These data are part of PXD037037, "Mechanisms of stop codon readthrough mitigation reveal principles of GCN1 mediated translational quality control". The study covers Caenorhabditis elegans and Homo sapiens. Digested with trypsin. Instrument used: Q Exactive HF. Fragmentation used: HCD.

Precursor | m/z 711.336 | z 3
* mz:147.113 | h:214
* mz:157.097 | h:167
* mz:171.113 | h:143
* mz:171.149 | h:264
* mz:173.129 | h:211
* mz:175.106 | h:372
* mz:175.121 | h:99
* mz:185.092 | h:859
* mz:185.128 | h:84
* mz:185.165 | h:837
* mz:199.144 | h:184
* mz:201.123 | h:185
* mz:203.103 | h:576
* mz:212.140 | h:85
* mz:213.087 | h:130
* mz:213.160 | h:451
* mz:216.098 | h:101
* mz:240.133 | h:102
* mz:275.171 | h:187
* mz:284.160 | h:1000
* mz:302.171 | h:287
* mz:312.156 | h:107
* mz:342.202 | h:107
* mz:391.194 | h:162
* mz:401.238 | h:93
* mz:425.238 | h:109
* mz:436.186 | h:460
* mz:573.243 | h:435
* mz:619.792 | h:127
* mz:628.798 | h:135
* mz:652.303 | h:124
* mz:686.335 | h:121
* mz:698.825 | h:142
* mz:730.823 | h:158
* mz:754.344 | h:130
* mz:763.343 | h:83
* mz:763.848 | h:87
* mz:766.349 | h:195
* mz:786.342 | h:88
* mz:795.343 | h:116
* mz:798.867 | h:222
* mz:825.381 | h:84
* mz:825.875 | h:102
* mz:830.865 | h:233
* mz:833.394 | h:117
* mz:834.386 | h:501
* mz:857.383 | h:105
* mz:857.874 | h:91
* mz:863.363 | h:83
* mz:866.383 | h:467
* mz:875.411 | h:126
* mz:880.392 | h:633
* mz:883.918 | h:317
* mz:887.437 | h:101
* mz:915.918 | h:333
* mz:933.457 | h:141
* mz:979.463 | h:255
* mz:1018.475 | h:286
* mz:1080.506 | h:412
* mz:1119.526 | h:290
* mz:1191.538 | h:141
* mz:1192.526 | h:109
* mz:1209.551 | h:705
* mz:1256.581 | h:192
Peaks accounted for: none made
Peptide: none found
Observed mass: 2130.986 Da